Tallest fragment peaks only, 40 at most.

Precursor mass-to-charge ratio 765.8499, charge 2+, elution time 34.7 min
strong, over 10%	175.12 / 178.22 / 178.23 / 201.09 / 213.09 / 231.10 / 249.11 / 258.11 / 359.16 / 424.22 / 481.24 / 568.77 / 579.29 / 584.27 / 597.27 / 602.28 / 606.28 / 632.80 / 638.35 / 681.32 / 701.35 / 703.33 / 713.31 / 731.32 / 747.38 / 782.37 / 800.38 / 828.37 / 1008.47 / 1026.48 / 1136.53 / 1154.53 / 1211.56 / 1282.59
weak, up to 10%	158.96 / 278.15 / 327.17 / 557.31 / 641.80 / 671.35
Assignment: KTEGGEEPPTQGAET (firm, 99%)
Modified residues: none; Formula: C62H99N17O28; Theoretical neutral mass: 1529.6845 Da; Precursor error: +0.5 ppm; Matched intensity: 73%; Cleavages seen: 8 of 14; Organism: Mus musculus; Precursor neutral mass: 1529.685 Da
Annotated peaks:
b7: 731.32
y8: 800.38
y2-H2O: 231.10
b11: 1154.53
y6: 606.28
b13: 1282.59
b10: 1026.48
b12-H2O++: 597.27
y4-H2O: 359.16
b7-H2O: 713.31
b12: 1211.56
b8: 828.37
y7: 703.33
b6: 602.28
b11-H2O: 1136.53
y8-H2O: 782.37
internal GAE: 258.11
internal PPTQG: 481.24
b11-H2O++: 568.77
b10-H2O: 1008.47
internal AE: 201.09
internal PPTQ: 424.22
y2: 249.11
b6-H2O: 584.27
b13-H2O++: 632.80
b13++: 641.80
internal PTQ: 327.17

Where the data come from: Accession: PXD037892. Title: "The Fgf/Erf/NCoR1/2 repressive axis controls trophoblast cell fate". Sample species: Mus musculus. Experimental condition: strain: TSGFP trophoblast stem cell line; material: trophoblast stem cells; genotype: Tbl1x-3xFlag overexpression; treatment: PD0325901; dose: 3 µM; extract: anti-FLAG co-immunoprecipitation of nuclear extract, on-bead digest; method: Orbitrap Fusion Lumos. The peptides come from proteins digested with trypsin. Fragmentation | HCD.